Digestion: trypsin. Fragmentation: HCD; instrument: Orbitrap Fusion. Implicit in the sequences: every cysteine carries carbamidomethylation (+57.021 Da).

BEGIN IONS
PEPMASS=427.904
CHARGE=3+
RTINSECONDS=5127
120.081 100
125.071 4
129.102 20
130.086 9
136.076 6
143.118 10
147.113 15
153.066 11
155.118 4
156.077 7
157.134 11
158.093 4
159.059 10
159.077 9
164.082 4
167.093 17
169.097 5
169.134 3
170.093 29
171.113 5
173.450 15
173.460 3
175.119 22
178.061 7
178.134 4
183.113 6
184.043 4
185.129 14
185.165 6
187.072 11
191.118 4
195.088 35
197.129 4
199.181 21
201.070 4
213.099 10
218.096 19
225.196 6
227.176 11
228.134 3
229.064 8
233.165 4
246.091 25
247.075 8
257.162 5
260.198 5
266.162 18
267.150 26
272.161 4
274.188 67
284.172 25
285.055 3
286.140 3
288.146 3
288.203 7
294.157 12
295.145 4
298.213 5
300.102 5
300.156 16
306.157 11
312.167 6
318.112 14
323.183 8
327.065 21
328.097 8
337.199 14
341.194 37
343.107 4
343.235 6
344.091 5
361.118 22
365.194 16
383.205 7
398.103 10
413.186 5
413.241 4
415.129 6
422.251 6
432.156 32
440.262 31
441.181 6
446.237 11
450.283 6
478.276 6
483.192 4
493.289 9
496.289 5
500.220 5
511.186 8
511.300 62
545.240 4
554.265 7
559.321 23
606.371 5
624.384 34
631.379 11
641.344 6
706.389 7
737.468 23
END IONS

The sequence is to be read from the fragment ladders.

The 3+ precursor at m/z 427.904 corresponds to a neutral mass of 1280.690 Da.

The y ions, taken from the C-terminus, build up from water plus a proton (19.018):
y1 147.113: +128.095 = K
y2 284.172: +137.059 = H
y3 341.194: +57.022 = G
y4 440.262: +99.068 = V
y5 511.300: +71.038 = A
y6 624.384: +113.084 = L/I
y7 737.468: +113.084 = L/I
Remaining mass between the last y ion and MH+: 544.23 = an unread stretch

Series: b; read from: N-terminus; start: a proton (1.007):
b2 246.091: +245.084 = maybe M + N; order not shown
b3 361.118: +115.027 = D
b4 432.156: +71.038 = A
b5 545.240: +113.084 = L/I

What the steps support is [245.084 Da]DALLLAVGHK; they leave the rest open. I and L are not distinguished.

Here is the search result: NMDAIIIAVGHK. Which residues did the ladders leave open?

245.084 = NM (calculated 245.083)
Calculated mass 1280.691 Da; observed 1280.690 Da.

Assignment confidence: 0.99
Peak labels: y1 +K at 147.113; y2 +H at 284.172; y3 +G at 341.194; y4 +V at 440.262; y5 +A at 511.300; y6 +I at 624.384; y7 +I at 737.468; b2 +NM at 246.091; b3 +D at 361.118; b4 +A at 432.156; b5 +I at 545.240; y1-H2O at 129.102; y1-NH3 at 130.086; y2-H2O at 266.162; y3-H2O at 323.183; y4-H2O at 422.251; b2-NH3 at 229.064; b3-H2O at 343.107; b3-NH3 at 344.091; b4-NH3 at 415.129; a2 at 218.096; int AVG at 228.134; int VGH at 294.157; int AII at 298.213; int DAI at 300.156; int MDA at 318.112; int AVGH at 365.194; int DAII at 413.241